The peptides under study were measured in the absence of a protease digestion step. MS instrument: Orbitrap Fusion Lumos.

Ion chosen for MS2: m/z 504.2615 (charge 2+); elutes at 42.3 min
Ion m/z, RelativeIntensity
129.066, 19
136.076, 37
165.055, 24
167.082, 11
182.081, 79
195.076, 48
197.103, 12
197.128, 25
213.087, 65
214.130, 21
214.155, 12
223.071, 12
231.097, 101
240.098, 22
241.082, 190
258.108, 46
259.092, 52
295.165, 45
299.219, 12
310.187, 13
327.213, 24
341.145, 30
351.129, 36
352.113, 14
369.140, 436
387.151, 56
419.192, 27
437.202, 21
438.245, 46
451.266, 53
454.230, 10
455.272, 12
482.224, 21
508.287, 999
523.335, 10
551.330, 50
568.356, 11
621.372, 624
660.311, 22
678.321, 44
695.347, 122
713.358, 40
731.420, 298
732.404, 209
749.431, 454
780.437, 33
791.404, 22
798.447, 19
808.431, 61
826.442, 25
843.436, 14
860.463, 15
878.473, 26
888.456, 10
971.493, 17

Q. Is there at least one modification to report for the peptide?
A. None.

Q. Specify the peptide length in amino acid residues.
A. 8 residues.

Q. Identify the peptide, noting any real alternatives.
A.
* EEQLGRLY (prob. 0.99)

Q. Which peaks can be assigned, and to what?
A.
y_1: 182.081
y_2: 295.165
y_3: 451.266
y_4: 508.287
y_5: 621.372
y_6: 749.431
y_7: 878.473
b_2: 259.092
b_3: 387.151
b_6: 713.358
b_7: 826.442
y_6-17: 732.404
y_7-18: 860.463
b_2-18: 241.082
b_3-18: 369.140
b_4-18: 482.224
b_6-18: 695.347
b_7-18: 808.431
a_2: 231.097
a_7: 798.447
int GR: 214.130
int EQ-18: 240.098
int EQ: 258.108
int LGR: 327.213
int QLGR: 455.272
imm(Y): 136.076

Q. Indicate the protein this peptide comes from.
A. Spermine synthase (SMS, P52788), residues 329 to 336.

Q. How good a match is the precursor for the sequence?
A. The theoretical m/z is 504.2615, which gives an error of +0.1 ppm.

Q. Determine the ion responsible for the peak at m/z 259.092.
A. The peak at m/z 259.092 is the ion b_2, which here means the first 2 residues (EE), charge 1+.